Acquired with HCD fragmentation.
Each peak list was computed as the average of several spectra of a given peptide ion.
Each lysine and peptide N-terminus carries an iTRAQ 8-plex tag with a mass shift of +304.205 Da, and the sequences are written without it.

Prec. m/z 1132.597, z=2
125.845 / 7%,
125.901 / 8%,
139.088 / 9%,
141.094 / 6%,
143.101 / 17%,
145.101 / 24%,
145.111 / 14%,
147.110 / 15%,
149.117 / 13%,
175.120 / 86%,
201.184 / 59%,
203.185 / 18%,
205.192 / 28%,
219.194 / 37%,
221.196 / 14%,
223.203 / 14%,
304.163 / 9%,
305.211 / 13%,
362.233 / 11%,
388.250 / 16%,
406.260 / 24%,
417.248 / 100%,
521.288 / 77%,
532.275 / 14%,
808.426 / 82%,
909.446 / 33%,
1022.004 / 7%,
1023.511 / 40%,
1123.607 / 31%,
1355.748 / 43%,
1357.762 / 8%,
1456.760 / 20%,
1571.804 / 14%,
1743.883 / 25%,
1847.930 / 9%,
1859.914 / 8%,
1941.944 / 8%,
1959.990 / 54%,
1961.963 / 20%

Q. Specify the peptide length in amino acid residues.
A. Residues: 14.

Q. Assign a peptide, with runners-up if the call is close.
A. TDTATDKDYLDIER
Certainty: 99%

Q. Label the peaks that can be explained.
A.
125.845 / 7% ?,
125.901 / 8% ?,
139.088 / 9% ?,
141.094 / 6% ?,
143.101 / 17% ?,
145.101 / 24% ?,
145.111 / 14% ?,
147.110 / 15% ?,
149.117 / 13% ?,
175.120 / 86% y1,
201.184 / 59% ?,
203.185 / 18% ?,
205.192 / 28% ?,
219.194 / 37% ?,
221.196 / 14% ?,
223.203 / 14% ?,
304.163 / 9% y2,
305.211 / 13% tag ion,
362.233 / 11% ?,
388.250 / 16% ?,
406.260 / 24% b1,
417.248 / 100% y3,
521.288 / 77% b2,
532.275 / 14% y4,
808.426 / 82% y6,
909.446 / 33% b6,
1022.004 / 7% ?,
1023.511 / 40% ?,
1123.607 / 31% precursor-18^2+,
1355.748 / 43% y8,
1357.762 / 8% ?,
1456.760 / 20% b8,
1571.804 / 14% y10,
1743.883 / 25% y12,
1847.930 / 9% b11,
1859.914 / 8% ?,
1941.944 / 8% ?,
1959.990 / 54% ?,
1961.963 / 20% ?

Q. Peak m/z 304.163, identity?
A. For m/z 304.163, the assignment is y2: the last 2 residues (ER), charge 1+.